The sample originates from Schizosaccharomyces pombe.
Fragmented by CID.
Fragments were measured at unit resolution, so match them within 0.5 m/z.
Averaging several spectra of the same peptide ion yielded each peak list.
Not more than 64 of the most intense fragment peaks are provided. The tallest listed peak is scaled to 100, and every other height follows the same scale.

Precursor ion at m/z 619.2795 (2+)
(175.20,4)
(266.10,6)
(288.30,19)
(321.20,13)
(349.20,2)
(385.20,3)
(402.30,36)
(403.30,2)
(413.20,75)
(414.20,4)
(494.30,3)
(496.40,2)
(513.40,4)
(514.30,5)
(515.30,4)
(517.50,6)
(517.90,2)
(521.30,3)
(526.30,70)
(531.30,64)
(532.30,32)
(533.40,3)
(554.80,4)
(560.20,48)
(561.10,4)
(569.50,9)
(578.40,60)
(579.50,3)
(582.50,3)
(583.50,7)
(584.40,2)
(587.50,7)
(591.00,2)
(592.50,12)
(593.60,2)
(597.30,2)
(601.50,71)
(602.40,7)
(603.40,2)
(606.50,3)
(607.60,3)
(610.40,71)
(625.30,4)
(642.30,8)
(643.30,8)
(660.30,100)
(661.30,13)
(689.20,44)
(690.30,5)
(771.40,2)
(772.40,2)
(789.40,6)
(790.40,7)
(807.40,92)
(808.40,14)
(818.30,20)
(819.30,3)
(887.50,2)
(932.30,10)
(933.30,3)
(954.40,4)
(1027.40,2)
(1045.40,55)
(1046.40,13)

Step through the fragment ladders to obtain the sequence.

The precursor at m/z 619.2795, charge 2+, has a neutral mass of 1236.544 Da.

Stepping through the y ions from the C-terminus, beginning from water plus a proton (19.018):
y1 175.20: +156.18 = R
y2 288.30: +113.10 = L/I
y3 402.30: +114.00 = N
y4 531.30: +129.00 = E
y5 660.30: +129.00 = E
y6 807.40: +147.10 = F
y7 954.40: +147.00 = a gap consistent with F, or M(+15.99)
Beyond the last y ion, up to the whole peptide (MH+): 283.15 = possibly P + W (order not shown)

Putting the steps together: [283.15][147.00]FEENLR. This is not a full sequence. Leu and Ile weigh the same, so both are written L.

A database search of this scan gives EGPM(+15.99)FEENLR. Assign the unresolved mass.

The gap of 283.15 is EGP, calculated 283.117.
The gap of 147.00 is M(+15.99), calculated 147.035.
The whole peptide comes to 1236.544 Da, against 1236.544 measured.

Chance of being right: 99%
Peak assignments: 175.20: y1, 288.30: y2, 402.30: y3, 531.30: y4, 660.30: y5, 807.40: y6, 954.40: y7, 526.30: y8++, 554.80: y9++, 578.40: b5, 385.20: y3-NH3, 513.40: y4-H2O, 514.30: y4-NH3, 642.30: y5-H2O, 643.30: y5-NH3, 789.40: y6-H2O, 790.40: y6-NH3, 266.10: b3-H2O, 413.20: b4-H2O, 560.20: b5-H2O, 689.20: b6-H2O, 818.30: b7-H2O, 932.30: b8-H2O, 1045.40: b9-H2O, 610.40: prec-H2O++, 561.10: b5-H2O isotope, 579.50: b5 isotope, 661.30: y5 isotope, 690.30: b6-H2O isotope, 808.40: y6 isotope, 819.30: b7-H2O isotope